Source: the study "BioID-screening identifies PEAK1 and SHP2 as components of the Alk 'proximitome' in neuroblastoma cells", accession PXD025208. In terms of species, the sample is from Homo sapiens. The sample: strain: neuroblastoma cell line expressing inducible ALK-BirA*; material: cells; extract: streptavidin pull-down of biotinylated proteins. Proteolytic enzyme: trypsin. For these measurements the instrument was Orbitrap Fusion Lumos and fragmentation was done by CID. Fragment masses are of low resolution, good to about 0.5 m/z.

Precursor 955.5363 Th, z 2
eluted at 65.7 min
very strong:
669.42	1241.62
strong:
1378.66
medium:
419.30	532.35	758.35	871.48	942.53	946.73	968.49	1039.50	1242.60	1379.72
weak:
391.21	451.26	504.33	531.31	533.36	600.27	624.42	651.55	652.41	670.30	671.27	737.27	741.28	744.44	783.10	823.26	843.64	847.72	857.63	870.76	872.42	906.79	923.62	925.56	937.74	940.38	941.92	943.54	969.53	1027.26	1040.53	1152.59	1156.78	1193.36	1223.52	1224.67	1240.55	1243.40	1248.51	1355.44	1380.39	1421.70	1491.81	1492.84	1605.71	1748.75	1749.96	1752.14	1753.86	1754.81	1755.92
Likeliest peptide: (+304.21)-NLPEIAPSDPVQIGR (99%)
Mods: a TMTpro tag on the N-terminus; Elemental formula: C78[13C]7H141N21[15N]2O26; Monoisotopic mass: 1909.0594 Da; Explained intensity: 83%; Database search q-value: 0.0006; From protein: Autophagy-related protein 2 homolog B (ATG2B, Q96BY7); Residues: 273-287; Species: Homo sapiens; Order not fixed by the main ion series: P3-E4, P7-D9, P10-R15
Annotated peaks: 669.42 (y6); 968.49 (y9 +PSD); 1039.50 (y10 +A); 1152.59 (y11 +I); 1378.66 (y13 +PE); 1491.81 (y14 +L); 419.30 (b1 +(+304.21)-N); 532.35 (b2 +L); 758.35 (b4 +PE); 942.53 (b6 +IA); 1241.62 (b9 +PSD); 741.28 (b4-NH3); 1223.52 (b9-H2O); 391.21 (a1); 504.33 (a2); 843.64 (a5); 871.48 (y8 or b5); 946.73 (precursor-H2O++); 533.36 (b2 isotope); 670.30 (y6 isotope); 943.54 (b6 isotope); 969.53 (y9 isotope); 1040.53 (y10 isotope); 1242.60 (b9 isotope); 1379.72 (y13 isotope); 1492.84 (y14 isotope)